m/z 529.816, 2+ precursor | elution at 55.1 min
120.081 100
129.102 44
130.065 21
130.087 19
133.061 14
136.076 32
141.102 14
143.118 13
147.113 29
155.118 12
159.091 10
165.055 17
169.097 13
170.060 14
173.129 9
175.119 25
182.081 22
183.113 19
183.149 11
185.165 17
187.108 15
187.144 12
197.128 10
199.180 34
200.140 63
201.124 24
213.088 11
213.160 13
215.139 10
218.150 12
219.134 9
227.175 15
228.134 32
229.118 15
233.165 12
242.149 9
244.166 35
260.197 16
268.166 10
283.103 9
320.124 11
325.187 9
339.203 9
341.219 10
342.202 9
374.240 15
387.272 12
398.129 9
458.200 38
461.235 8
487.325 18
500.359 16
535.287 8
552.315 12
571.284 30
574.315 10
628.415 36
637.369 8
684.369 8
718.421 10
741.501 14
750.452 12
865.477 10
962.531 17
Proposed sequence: NLLLDVFPK
Conf.: uncertain, 40%
Peak annotations: 147.113 (y1), 244.166 (y2), 228.134 (b2), 341.219 (b3), 129.102 (y1-H2O), 130.087 (y1-NH3), 200.140 (a2), 342.202 (int(LLD)), 120.081 (immonium F)

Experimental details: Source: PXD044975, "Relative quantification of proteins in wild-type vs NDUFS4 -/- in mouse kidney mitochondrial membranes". This one is from Mus musculus. The sample: material: kidney mitochondrial membranes; genotype: Ndufs4 knockout (-/-); health: Leigh syndrome model; time: age 4-5 weeks. Digest: trypsin. The fragmentation method was HCD, and the measurements were made on Q Exactive HF.